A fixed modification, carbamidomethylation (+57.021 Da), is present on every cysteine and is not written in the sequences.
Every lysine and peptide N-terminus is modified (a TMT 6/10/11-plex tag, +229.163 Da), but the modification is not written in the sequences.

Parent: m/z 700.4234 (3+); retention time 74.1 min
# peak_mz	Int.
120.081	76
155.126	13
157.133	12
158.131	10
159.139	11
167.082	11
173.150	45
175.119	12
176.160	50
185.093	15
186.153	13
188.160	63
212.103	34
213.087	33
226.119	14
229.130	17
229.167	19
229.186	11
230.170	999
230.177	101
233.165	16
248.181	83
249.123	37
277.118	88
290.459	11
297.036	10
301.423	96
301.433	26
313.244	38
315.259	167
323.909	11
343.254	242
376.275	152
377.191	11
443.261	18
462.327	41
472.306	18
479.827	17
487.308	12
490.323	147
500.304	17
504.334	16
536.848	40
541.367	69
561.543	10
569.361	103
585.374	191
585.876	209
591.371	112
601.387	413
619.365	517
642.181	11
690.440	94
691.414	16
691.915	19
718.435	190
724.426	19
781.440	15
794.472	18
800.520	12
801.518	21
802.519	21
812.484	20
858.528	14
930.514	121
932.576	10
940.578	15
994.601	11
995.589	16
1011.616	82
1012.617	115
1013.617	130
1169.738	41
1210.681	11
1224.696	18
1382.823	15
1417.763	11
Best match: LFEVPDPNKPQK
How sure: very high, 99%
Other possibilities: nothing close
Elemental formula: C89[13C]12H162N19[15N]3O25; Matched intensity: 76%; Cleavages seen: 10 of 11; Protein's organism: Mus musculus; Observed mass: 2098.248 Da
Peak annotations:
376.275,y1+
504.334,y2+
601.387,y3+
479.827,y4++
536.848,y5++
1169.738,y6+
585.374,y6++
691.414,y8++
343.254,b1+
490.323,b2+
619.365,b3+
718.435,b4+
930.514,b6+
487.308,y2-NH3+
315.259,a1+
462.327,a2+
591.371,a3+
690.440,a4+
185.093,int PD-CO
212.103,int PN
213.087,int PD
226.119,int PQ
249.123,int FE-CO
277.118,int FE
472.306,int NK
569.361,int PNK
781.440,int PDPNK
794.472,int PNKPQ
120.081,immonium F
230.170,intact tag
585.876,y6++ iso1
691.915,y8++ iso1

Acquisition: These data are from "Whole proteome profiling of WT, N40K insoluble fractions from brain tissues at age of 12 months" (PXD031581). Taxonomy: Mus musculus. Sample details: run type: fraction series; material: hippocampus; time: 12 months of age; extract: RIPA-insoluble fraction (8 M urea, 2% SDS); tmt mix: wild type and N40K transgenic; fraction: 25. Digestion of the proteins employed trypsin. Acquired on Q Exactive HF with HCD.